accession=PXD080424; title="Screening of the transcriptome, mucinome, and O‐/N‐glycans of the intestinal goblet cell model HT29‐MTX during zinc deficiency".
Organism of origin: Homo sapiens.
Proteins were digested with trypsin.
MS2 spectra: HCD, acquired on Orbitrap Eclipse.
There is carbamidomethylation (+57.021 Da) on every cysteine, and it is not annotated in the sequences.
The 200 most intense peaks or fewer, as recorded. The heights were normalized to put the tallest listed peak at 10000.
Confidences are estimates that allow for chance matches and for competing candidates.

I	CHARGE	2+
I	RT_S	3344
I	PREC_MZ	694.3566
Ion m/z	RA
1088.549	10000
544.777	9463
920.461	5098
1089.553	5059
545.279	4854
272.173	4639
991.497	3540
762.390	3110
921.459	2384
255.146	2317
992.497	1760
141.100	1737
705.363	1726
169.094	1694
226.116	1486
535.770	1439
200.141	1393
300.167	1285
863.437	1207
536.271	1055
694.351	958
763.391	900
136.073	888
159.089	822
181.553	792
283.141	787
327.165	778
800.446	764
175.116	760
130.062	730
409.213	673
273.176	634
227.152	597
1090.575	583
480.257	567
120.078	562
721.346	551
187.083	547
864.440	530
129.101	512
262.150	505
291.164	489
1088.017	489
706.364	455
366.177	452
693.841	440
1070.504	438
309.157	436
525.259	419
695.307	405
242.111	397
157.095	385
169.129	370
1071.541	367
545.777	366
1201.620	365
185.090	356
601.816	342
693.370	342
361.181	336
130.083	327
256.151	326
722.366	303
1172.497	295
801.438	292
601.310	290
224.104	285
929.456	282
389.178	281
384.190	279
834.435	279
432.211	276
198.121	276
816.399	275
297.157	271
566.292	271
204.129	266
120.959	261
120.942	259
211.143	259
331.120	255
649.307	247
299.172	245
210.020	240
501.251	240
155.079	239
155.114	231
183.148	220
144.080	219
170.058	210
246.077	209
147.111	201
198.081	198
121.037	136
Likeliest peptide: WLPAGTGPQAFSR (99%)
Monoisotopic mass: 1386.7044 Da | Explained intensity: 70% | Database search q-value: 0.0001 | Organism: Homo sapiens | Observed mass: 1386.699 Da | Order not shown by the fragments: P8-Q9
Fragment matches: 1088.549 -> y11 | 544.777 -> y11^2+ | 920.461 -> y9 | 1089.553 -> y11 isotope | 545.279 -> y11^2+ isotope | 272.173 -> a2 | 991.497 -> y10 | 762.390 -> y7 | 921.459 -> y9 isotope | 992.497 -> y10 isotope | 705.363 -> y6 | 535.770 -> y11-18^2+ | 300.167 -> b2 | 863.437 -> y8 | 536.271 -> y11-18^2+ isotope | 763.391 -> y7 isotope | 159.089 -> imm(W) | 283.141 -> internal GPQ | 327.165 -> internal PAGT | 175.116 -> y1 | 409.213 -> y3 | 273.176 -> a2 isotope | 480.257 -> y4 | 120.078 -> imm(F) | 864.440 -> y8 isotope | 262.150 -> y2 | 706.364 -> y6 isotope | 1071.541 -> y11-17 | 545.777 -> y11^2+ 2nd isotope | 1201.620 -> y12 | 601.816 -> y12^2+ isotope | 601.310 -> y12^2+ | 297.157 -> internal PQA | 211.143 -> internal LP | 183.148 -> internal LP-28